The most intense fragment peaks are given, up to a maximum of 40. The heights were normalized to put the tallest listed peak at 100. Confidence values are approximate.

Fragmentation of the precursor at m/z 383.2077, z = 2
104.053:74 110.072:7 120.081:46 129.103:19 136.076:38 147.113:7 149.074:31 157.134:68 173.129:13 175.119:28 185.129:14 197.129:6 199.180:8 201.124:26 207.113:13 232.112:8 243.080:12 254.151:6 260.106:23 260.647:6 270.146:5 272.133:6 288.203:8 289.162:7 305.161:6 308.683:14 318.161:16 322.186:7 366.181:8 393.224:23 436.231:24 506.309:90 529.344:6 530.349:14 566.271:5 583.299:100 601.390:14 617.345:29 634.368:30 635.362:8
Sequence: GALMAFR, 70%; or GAMLAFR, 15%
The peaks leave doubt about the order of one residue pair.
Neutral mass: 764.401 Da
Interpreted peaks (first sequence): {"104.053": "immonium M", "120.081": "immonium F", "175.119": "y1", "305.161": "y2-NH3", "322.186": "y2", "393.224": "y3"}

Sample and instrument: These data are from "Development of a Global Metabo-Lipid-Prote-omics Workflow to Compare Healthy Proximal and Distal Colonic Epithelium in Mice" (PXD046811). The sample analysed here came from Mus musculus. Conditions of this sample: genotype: wild type; health: healthy. Cleaved with trypsin. Mass spectrometer: Q Exactive HF-X. Fragmentation method: HCD.